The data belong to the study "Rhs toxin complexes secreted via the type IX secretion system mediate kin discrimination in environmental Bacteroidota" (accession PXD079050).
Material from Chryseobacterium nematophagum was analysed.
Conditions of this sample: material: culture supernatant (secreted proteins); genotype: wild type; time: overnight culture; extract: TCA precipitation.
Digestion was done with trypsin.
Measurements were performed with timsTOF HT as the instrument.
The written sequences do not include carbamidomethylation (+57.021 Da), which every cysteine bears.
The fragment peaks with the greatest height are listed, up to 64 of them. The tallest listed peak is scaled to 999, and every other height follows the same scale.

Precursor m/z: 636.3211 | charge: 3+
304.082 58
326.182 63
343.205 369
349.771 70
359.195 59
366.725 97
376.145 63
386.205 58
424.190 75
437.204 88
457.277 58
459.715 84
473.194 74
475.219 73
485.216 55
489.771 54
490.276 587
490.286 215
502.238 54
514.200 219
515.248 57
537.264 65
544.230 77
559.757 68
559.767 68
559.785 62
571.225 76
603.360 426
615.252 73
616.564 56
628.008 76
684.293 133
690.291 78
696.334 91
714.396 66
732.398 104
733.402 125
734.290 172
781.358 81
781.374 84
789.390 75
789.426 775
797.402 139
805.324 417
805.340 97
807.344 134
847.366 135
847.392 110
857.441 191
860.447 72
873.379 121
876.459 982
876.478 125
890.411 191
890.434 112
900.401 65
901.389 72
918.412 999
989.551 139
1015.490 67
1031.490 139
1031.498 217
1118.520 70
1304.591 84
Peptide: AYGHNFN(+0.98)LLSGEIFPAR
Conf.: likely, 80%
Close rivals: AYGHN(+0.98)FNLLSGEIFPAR (unlikely, 15%)
Protein: Fibrobacter succinogenes major paralogous domain-containing protein (D1632_06130, A0A3M7LB12)
Protein's organism: Chryseobacterium nematophagum
Neutral mass: 1905.941 Da
Fragment ions (top candidate):
- y(3), 343.205
- y(4), 490.276
- y(5), 603.360
- y(6), 732.398
- y(7), 789.426
- y(8), 876.459
- y(9), 989.551
- b(6), 690.291
- b(7), 805.324
- b(8), 918.412
- b(8)^2, 459.715
- b(9), 1031.498
- b(10), 1118.520
- b(10)^2, 559.767
- b(12), 1304.591
- y(3)-NH3, 326.182
- y(6)-H2O, 714.396
- y(7)-H2O^2, 386.205
- b(8)-H2O, 900.401
- b(8)-NH3, 901.389
- a(8), 890.411